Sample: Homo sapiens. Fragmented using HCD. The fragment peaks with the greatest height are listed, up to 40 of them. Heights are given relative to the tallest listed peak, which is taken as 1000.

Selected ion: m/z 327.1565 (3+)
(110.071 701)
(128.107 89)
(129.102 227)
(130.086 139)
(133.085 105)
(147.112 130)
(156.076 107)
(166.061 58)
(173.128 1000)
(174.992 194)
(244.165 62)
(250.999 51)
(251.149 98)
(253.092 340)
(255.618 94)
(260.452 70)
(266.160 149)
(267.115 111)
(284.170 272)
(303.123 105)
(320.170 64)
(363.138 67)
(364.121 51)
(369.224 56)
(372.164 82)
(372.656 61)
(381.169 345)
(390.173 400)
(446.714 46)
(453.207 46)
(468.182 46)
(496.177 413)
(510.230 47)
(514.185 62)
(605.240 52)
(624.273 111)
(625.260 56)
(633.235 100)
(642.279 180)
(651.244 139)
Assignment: SIHDQDHK [confident, 99%]
Cleavages seen: 6 of 7
Order not fixed by the main ion series: Q5-D6
Fragment annotation: y1 (147.112) | y2 (284.170) | y5 (642.279) | y6²⁺ (390.173) | y6³⁺ (260.452) | y7²⁺ (446.714) | b4 (453.207) | y1-H2O (129.102) | y1-NH3 (130.086) | y2-H2O (266.160) | y4-NH3 (510.230) | y4-NH3²⁺ (255.618) | y5-H2O (624.273) | y5-NH3 (625.260) | y6-H2O²⁺ (381.169) | b3-H2O (320.170) | a2 (173.128) | int IH (251.149) | int HD (253.092) | int HDQD (496.177) | imm H (110.071)